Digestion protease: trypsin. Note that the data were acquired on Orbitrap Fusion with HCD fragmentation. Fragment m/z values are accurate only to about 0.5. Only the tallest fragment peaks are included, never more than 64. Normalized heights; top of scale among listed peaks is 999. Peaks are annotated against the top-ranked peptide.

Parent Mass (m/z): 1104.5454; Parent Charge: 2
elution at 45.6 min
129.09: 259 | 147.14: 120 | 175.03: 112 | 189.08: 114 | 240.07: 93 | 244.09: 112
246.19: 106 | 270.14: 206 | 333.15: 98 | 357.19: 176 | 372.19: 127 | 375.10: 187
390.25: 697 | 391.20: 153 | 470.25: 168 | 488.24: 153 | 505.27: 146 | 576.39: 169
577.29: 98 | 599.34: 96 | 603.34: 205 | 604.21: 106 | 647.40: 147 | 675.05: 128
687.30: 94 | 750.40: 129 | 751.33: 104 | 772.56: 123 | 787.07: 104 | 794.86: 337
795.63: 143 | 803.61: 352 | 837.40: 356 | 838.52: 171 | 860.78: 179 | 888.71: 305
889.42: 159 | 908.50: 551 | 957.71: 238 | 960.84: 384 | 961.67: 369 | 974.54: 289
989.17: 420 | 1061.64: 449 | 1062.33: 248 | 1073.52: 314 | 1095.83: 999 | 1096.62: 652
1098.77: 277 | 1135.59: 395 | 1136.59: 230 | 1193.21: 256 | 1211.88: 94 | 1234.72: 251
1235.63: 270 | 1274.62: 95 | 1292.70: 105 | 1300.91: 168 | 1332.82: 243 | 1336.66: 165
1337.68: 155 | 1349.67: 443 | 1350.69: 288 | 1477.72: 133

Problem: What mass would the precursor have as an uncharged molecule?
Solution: Result 2207.076 Da; calc: (m/z − 1.00728) × 2.

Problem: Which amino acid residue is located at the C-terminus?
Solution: K, lysine.

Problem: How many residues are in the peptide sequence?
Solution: It has 22 residues.

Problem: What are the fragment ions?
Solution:
147.14 → y1
246.19 → y2
333.15 → y3
390.25 → y4
505.27 → y5
576.39 → y6
647.40 → y7
750.40 → y8
837.40 → y9
908.50 → y10
1135.59 → y12
1234.72 → y13
1349.67 → y14
1477.72 → y15
803.61 → y16^2
960.84 → y19^2
189.08 → b2
375.10 → b4
603.34 → b6
974.54 → b9
1073.52 → b10
129.09 → y1-H2O
372.19 → y4-H2O
270.14 → b3-H2O
357.19 → b4-H2O
470.25 → b5-H2O
488.24 → b5 or y5-NH3
1095.83 → prec-H2O^2
391.20 → y4 isotope
604.21 → b6 isotope
838.52 → y9 isotope
1136.59 → y12 isotope
1350.69 → y14 isotope

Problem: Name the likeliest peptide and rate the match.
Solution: STVSLDQKDVNLASCAADGSVK 99%

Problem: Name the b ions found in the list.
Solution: b2, b4, b6, b9 and b10.